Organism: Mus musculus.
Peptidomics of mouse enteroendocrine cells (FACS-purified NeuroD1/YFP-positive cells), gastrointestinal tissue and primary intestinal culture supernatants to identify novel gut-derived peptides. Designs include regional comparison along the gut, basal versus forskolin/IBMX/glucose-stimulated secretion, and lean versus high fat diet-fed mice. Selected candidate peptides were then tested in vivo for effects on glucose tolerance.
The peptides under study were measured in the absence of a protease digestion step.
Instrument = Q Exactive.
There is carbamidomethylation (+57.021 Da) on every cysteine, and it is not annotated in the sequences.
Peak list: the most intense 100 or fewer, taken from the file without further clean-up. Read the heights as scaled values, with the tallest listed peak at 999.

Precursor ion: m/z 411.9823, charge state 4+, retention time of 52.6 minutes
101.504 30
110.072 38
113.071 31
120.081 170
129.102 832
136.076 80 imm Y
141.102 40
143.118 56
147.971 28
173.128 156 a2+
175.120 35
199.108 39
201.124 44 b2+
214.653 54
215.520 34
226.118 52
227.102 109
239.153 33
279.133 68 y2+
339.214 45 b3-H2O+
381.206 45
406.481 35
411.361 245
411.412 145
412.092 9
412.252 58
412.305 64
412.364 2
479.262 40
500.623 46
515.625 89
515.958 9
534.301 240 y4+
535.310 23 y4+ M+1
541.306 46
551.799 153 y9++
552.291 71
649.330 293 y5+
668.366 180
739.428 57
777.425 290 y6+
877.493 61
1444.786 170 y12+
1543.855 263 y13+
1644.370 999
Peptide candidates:
1. TVRVSPEVKDVRPY 99%
Modifications: none
Molecular formula: C73H121N21O22
Error: +0.4 ppm
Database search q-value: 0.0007
Protein match: Leucine-rich repeat-containing protein 47 (Lrrc47, Q505F5)
Protein positions: 321-334
Precursor neutral mass: 1643.900 Da
Stretches of unproven order: R3-S5, P6-V8, V11-R12, P13-Y14